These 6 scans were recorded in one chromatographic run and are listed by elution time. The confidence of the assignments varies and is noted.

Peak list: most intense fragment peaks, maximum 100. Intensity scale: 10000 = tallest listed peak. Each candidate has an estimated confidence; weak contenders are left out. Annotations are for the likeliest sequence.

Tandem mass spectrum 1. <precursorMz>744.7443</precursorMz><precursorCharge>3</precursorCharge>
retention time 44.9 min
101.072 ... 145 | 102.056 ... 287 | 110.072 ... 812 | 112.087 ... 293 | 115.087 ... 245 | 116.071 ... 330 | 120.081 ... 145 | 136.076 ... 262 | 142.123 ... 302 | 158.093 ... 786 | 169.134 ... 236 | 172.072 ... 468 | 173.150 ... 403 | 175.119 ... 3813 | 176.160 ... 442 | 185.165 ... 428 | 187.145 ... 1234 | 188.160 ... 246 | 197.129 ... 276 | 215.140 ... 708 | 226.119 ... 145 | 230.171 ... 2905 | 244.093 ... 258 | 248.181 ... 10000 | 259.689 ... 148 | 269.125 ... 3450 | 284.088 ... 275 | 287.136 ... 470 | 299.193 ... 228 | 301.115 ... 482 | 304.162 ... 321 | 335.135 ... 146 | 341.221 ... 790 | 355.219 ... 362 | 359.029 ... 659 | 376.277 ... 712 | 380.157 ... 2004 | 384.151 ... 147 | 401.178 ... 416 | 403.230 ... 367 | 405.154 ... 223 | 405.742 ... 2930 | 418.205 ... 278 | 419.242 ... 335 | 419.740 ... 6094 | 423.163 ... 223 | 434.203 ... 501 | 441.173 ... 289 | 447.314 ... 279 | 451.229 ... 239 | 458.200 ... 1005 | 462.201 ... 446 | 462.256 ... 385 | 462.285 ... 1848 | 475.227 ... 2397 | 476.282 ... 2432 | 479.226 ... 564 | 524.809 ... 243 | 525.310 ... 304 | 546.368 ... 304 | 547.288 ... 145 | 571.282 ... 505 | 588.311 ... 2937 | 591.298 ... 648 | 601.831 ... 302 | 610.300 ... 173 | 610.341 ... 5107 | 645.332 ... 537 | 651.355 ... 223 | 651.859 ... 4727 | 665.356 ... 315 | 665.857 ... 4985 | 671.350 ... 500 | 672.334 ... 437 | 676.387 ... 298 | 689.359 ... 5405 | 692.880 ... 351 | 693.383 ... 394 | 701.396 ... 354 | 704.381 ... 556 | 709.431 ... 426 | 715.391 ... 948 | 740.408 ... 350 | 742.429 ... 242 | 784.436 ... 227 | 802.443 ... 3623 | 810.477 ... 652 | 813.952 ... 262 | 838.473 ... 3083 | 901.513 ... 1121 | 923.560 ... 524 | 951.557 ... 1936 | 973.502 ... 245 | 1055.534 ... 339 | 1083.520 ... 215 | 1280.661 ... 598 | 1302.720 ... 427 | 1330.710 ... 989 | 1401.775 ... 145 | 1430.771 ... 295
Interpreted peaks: nothing assigned
Proposed sequence: none found

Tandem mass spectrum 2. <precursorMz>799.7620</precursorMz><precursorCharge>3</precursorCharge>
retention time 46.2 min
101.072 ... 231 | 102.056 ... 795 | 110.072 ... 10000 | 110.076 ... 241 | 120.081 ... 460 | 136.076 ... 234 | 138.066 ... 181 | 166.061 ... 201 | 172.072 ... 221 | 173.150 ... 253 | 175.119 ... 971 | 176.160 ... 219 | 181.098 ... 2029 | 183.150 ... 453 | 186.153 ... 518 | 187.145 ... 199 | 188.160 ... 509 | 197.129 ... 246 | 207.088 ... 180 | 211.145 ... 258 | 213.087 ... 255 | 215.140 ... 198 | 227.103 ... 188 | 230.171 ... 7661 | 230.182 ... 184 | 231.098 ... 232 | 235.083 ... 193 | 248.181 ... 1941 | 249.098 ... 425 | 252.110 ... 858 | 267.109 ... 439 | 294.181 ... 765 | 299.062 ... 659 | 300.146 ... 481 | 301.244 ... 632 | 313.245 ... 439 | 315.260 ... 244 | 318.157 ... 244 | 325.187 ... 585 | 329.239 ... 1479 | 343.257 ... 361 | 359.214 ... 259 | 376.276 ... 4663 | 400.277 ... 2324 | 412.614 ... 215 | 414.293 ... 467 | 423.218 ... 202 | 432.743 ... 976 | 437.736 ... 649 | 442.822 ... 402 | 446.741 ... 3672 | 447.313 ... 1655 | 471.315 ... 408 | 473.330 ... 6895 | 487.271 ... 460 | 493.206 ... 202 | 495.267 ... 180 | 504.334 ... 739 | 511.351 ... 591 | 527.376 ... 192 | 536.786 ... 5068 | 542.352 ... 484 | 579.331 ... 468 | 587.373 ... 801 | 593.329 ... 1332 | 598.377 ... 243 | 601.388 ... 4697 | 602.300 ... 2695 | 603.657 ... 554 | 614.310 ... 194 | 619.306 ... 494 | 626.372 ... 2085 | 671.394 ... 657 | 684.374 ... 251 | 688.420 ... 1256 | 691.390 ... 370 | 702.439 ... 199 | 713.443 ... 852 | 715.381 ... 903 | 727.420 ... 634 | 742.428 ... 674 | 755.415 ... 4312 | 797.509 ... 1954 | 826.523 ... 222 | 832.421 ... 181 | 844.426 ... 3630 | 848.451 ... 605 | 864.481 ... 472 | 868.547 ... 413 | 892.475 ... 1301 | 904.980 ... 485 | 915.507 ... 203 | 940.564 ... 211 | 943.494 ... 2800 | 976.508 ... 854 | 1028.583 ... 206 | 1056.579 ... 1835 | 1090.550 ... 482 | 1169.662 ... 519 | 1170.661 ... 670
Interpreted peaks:
- imm Q, 101.072
- imm E, 102.056
- imm H, 110.072
- cleaved tag, 230.171
- b1, 359.214
- y1, 376.276
- y2, 447.313
- b2, 487.271
- y3, 504.334
- y4, 601.388
- b3, 602.300
- y10^2, 614.310
- y5-17, 671.394
- y5, 688.420
- b4, 715.381
- b5, 844.426
- y6, 848.451
- b6, 943.494
- y8, 976.508
- a7, 1028.583
- b7, 1056.579
- y9, 1090.550
- b8, 1169.662
- b8 13C, 1170.661
Proposed sequence: [TMT6plex]-EQDLEVLLHNGAC[Carbamidomethyl]SPGAK[TMT6plex] via the M+1 peak
Confidence: firm, 99%

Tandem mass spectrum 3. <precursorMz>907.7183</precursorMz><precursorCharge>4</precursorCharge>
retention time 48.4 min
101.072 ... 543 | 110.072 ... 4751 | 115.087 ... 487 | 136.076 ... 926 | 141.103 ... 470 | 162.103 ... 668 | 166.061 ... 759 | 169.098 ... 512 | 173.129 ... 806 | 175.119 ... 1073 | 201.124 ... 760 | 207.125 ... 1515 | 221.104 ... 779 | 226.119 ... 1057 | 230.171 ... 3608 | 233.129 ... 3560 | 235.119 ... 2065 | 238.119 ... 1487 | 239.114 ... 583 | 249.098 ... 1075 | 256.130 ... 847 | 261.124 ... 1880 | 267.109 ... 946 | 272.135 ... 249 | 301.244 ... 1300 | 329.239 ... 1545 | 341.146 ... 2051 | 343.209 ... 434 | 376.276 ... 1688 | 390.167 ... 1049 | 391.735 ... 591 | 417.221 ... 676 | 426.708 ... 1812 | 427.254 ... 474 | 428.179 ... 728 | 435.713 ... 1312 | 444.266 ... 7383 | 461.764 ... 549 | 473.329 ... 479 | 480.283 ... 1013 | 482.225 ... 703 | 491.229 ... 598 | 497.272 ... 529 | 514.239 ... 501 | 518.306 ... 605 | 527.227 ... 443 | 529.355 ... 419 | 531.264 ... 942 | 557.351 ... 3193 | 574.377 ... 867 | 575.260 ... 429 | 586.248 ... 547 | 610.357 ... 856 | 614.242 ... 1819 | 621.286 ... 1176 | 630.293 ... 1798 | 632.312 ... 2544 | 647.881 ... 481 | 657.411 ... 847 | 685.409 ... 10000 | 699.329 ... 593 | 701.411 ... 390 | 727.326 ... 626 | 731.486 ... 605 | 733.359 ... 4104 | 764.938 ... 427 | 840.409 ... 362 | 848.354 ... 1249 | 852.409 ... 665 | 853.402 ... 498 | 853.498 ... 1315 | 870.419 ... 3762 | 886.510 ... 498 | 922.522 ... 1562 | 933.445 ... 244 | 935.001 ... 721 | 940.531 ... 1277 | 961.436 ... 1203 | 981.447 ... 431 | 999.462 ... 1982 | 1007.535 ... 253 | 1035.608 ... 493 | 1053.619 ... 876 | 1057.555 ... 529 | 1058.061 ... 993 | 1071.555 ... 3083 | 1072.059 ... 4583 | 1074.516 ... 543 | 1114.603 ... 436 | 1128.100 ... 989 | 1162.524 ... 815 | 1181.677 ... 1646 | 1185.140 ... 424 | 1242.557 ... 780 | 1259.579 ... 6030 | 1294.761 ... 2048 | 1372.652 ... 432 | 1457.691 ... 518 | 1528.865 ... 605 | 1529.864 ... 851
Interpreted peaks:
- imm Q, 101.072
- imm H, 110.072
- imm Y, 136.076
- internal PA-28, 141.103
- internal PA, 169.098
- internal SL-28, 173.129
- y1, 175.119
- internal SL, 201.124
- internal PH-28, 207.125
- internal HT-18, 221.104
- internal QP, 226.119
- cleaved tag, 230.171
- internal PY-28, 233.129
- internal PH, 235.119
- internal PAS-18, 238.119
- internal HT, 239.114
- internal EH-18, 249.098
- internal PAS, 256.130
- internal PY, 261.124
- internal EH, 267.109
- y2-17, 272.135
- a1, 301.244
- b1, 329.239
- internal PQD, 341.146
- internal PYE, 390.167
- y3, 417.221
- y7-18^2, 426.708
- internal PQDS, 428.179
- y7^2, 435.713
- b2, 444.266
- y8-18^2, 491.229
- internal PASLQ, 497.272
- y4-17, 514.239
- internal PYEH, 527.227
- a3, 529.355
- y4, 531.264
- b3, 557.351
- internal PHPQD, 575.260
- internal PASLQL, 610.357
- internal PQDSGE, 614.242
- y10-18^2, 621.286
- y10^2, 630.293
- y5, 632.312
- a4, 657.411
- b4, 685.409
- y6, 733.359
- b12^2, 764.938
- y7-18, 852.409
- b6, 853.498
- y7, 870.419
- b7-18, 922.522
- b15^2, 935.001
- b7, 940.531
- y8-18, 981.447
- y8, 999.462
- b8-18, 1035.608
- b8, 1053.619
- b18^2, 1071.555
- b18^2 13C, 1072.059
- b19^2, 1128.100
- y9, 1162.524
- b9, 1181.677
- y10-17, 1242.557
- y10, 1259.579
- b10, 1294.761
- y11, 1372.652
- b12, 1528.865
- b12 13C, 1529.864
Proposed sequence: [TMT6plex]-VDIQPASLQLPHPQDSGEIIPYEHTTNQNR via the M+1 peak
Confidence: firm, 99%

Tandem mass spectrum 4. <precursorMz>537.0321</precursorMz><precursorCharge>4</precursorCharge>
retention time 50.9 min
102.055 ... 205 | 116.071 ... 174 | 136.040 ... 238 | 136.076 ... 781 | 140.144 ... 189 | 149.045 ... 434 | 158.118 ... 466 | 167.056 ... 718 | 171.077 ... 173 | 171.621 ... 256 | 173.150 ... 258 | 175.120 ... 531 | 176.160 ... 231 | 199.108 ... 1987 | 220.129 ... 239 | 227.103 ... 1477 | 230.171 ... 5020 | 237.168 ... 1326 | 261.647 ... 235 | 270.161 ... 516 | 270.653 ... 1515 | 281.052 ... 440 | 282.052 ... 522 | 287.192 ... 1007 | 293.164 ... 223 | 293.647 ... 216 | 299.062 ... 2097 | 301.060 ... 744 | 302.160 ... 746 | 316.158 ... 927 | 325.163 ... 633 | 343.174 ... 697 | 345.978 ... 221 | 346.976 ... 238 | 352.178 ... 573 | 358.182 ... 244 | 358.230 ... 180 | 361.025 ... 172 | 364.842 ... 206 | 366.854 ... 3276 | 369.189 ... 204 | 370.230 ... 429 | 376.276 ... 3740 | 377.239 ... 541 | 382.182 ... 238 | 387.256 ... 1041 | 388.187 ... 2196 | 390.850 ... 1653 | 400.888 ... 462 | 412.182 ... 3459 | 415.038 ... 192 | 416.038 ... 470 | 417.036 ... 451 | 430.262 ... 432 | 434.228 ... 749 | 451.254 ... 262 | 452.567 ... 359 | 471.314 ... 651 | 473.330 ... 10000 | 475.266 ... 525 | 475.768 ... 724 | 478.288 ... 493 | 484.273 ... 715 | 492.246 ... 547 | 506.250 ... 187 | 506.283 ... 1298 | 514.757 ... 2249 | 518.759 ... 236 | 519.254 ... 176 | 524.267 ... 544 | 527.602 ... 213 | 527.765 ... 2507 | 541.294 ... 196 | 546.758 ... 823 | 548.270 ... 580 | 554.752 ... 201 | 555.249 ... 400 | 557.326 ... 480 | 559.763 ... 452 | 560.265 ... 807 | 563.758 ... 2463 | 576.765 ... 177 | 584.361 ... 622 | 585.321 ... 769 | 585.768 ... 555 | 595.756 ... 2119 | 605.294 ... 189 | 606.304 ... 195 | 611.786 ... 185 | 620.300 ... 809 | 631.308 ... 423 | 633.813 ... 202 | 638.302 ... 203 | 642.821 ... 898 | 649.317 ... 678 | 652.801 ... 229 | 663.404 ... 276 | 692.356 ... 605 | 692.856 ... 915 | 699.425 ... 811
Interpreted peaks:
- imm Y, 136.076
- cleaved tag, 230.171
- y2^2, 237.168
- b1, 287.192
- y4^2, 369.189
- b2-64, 370.230
- y1, 376.276
- b2, 434.228
- y2, 473.330
- y6^2, 475.266
- b3-64, 484.273
- y7-17^2, 524.267
- b3, 548.270
- b4-64, 585.321
- b4-18, 631.308
- y9-18^2, 633.813
- y9^2, 642.821
- b4, 649.317
- y10^2, 692.356
- y10^2 13C, 692.856
Proposed sequence: [TMT6plex]-GM[Oxidation]NTLVGYDLVPEPK[TMT6plex], carrying a calcium ion in place of two protons (+37.947 Da) at an undetermined site
Confidence: good, 90%

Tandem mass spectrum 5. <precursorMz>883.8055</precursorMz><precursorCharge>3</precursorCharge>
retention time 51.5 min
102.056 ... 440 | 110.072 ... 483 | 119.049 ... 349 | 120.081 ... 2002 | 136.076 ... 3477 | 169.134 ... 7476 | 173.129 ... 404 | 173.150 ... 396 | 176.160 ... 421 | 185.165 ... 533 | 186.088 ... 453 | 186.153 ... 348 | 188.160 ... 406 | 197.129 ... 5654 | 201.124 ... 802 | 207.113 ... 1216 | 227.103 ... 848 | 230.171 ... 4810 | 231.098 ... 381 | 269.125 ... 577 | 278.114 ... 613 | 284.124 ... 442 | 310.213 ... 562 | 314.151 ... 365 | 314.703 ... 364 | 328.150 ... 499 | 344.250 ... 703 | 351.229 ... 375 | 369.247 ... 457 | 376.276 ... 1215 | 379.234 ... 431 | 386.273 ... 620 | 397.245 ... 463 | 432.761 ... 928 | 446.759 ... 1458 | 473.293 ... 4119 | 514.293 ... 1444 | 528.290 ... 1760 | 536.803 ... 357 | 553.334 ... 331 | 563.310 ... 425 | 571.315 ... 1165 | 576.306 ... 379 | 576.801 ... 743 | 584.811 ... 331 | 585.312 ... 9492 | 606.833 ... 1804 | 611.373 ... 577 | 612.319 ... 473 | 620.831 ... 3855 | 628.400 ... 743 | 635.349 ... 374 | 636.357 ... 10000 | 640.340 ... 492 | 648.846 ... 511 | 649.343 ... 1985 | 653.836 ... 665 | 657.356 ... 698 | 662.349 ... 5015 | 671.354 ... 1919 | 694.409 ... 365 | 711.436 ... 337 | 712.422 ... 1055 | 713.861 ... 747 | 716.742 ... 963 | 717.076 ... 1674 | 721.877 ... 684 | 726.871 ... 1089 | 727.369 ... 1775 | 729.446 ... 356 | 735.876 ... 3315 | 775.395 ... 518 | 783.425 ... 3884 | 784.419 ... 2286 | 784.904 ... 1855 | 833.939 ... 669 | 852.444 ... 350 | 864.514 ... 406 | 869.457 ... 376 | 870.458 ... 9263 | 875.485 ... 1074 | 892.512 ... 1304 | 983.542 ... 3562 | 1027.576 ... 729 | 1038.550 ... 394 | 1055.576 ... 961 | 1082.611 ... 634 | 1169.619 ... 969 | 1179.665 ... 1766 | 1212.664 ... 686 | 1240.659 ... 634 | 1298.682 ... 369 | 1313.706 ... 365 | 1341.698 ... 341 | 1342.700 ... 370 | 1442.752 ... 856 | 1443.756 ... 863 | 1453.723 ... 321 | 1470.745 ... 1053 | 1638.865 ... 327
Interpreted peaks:
- imm E, 102.056
- imm F, 120.081
- imm Y, 136.076
- internal PV-28, 169.134
- internal IS-28, 173.129
- internal NA, 186.088
- internal PV, 197.129
- internal IS, 201.124
- internal EP, 227.103
- cleaved tag, 230.171
- internal ET, 231.098
- internal YN, 278.114
- internal PVI, 310.213
- b3^2, 314.703
- internal TEP, 328.150
- y1, 376.276
- b1, 386.273
- internal PVIS, 397.245
- b5^2, 446.759
- y2, 473.293
- b6^2, 528.290
- b7-18^2, 576.306
- b7-17^2, 576.801
- b7^2, 585.312
- b3-17, 611.373
- b8-17^2, 612.319
- b8^2, 620.831
- b3, 628.400
- y3, 636.357
- b9-18^2, 662.349
- b9^2, 671.354
- b4-18, 711.436
- b4-17, 712.422
- b10-18^2, 726.871
- b10-17^2, 727.369
- b4, 729.446
- b10^2, 735.876
- b11-18^2, 775.395
- y4, 783.425
- b12^2, 833.939
- y5-18, 852.444
- a5, 864.514
- y5, 870.458
- b5-17, 875.485
- b5, 892.512
- y6, 983.542
- a6, 1027.576
- b6-17, 1038.550
- b6, 1055.576
- y7, 1082.611
- b7, 1169.619
- y8, 1179.665
- a8, 1212.664
- b8, 1240.659
- a9, 1313.706
- b9, 1341.698
- b9 13C, 1342.700
- a10, 1442.752
- a10 13C, 1443.756
- b10-17, 1453.723
- b10, 1470.745
Proposed sequence: [TMT6plex]-RLETYYNATEPVISFYD[Dehydrated]K[TMT6plex]
Confidence: good, 90%

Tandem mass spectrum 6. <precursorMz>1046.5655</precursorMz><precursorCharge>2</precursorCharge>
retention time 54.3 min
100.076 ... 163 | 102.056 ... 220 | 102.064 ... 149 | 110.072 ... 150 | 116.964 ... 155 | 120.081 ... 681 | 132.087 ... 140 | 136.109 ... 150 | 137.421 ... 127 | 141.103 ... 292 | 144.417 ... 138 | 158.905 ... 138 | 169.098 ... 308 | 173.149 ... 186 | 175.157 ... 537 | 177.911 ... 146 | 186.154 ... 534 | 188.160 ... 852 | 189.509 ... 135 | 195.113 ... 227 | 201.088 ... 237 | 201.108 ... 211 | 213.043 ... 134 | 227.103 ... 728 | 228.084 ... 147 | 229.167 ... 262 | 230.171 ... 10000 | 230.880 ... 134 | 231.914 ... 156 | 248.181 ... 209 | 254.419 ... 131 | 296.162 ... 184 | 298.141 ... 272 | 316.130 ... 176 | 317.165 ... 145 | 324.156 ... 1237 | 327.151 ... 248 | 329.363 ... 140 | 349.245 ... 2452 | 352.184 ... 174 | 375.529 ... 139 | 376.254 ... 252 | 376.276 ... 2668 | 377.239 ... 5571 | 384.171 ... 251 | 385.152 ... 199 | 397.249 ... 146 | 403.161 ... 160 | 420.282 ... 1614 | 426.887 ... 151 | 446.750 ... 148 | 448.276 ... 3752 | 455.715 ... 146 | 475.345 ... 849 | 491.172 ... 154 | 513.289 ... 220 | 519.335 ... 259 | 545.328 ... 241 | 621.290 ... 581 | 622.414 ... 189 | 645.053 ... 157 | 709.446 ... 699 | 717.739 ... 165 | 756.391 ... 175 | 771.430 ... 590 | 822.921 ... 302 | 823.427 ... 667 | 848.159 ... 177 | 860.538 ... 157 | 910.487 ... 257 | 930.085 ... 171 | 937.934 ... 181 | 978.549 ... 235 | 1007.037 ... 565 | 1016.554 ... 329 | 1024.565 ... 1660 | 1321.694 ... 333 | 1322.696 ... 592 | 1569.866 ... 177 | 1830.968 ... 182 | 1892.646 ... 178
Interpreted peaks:
- imm E, 102.056
- imm F, 120.081
- internal AP-28, 141.103
- internal AP, 169.098
- internal PP, 195.113
- internal AE, 201.088
- internal PE, 227.103
- cleaved tag, 230.171
- internal EPA, 298.141
- internal PW[Dioxidation], 316.130
- internal PPE, 324.156
- a1, 349.245
- y1, 376.276
- b1, 377.239
- internal PW[Dioxidation]S-18, 385.152
- internal PW[Dioxidation]S, 403.161
- a2, 420.282
- b2, 448.276
- y2, 475.345
- b3, 545.328
- internal PPEPAE, 621.290
- y3, 622.414
- y4, 709.446
- b5, 771.430
- y12^2, 822.921
- y5-17, 910.487
- y6, 1024.565
- y9, 1321.694
Proposed sequence: [TMT6plex]-FAPPEPAEPW[Dioxidation]SFVK[TMT6plex]
Confidence: good, 90%

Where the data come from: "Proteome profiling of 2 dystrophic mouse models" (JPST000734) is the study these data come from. The analysed material came from Mus musculus. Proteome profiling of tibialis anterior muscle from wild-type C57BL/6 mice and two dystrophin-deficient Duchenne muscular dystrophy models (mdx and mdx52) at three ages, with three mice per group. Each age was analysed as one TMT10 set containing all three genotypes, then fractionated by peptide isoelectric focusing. Conditions of this sample: strain: C57BL/6 background; material: tibialis anterior muscle; health: mixed: healthy and Duchenne muscular dystrophy models; time: 80 weeks of age; multiplexed genotypes: wild type, mdx, mdx52 (3 mice each); fraction: IEF fraction 61. The enzyme used for digestion was trypsin. The measurements used Q Exactive as the mass spectrometer and HCD for fragmentation.